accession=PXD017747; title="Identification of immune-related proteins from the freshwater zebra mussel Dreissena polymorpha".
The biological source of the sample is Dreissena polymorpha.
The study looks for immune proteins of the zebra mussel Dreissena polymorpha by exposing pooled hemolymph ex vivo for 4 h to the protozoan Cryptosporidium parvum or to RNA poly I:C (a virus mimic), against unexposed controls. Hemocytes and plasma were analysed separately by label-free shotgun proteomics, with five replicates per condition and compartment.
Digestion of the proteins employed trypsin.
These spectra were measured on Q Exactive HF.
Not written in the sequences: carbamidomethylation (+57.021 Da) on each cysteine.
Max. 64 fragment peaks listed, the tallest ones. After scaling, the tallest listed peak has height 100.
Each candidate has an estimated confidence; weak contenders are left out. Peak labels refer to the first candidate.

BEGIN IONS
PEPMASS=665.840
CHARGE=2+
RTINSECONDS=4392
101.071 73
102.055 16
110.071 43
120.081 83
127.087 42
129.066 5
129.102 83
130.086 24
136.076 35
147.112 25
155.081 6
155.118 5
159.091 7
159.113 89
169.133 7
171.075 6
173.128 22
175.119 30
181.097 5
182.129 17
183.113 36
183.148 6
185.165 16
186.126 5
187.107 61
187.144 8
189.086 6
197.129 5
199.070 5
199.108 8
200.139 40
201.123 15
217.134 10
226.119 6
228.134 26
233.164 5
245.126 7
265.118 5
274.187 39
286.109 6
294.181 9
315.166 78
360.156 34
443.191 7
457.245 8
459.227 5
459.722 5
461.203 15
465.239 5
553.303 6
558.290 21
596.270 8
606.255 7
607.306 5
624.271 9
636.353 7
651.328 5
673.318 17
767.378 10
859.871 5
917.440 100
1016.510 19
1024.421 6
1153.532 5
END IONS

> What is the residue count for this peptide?
Its length is 11 residues.

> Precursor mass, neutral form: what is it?
With 1.00728 as the proton mass, (m/z − 1.00728) × 2 = 1329.665 Da.

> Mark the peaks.
147.112: y1 +K | 294.181: y2 +F | 457.245: y3 +Y | 558.290: y4 +T | 673.318: y5 +D | 917.440: y7 +PF | 459.227: y7++ | 1016.510: y8 +V | 187.107: b2 +SV | 315.166: b3 +Q | 129.102: y1-H2O | 130.086: y1-NH3 | 159.113: a2 | 169.133: VP-CO internal | 197.129: VP internal | 200.139: VQ-CO internal | 217.134: PF-CO internal | 228.134: VQ internal | 245.126: PF internal | 265.118: TY internal | 360.156: PFD internal | 461.203: PFDT internal | 624.271: PFDTY internal | 101.071: Q immonium | 120.081: F immonium | 136.076: Y immonium

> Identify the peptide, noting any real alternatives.
SVQVPFDTYFK
P(correct): 99%
Could also be: none in contention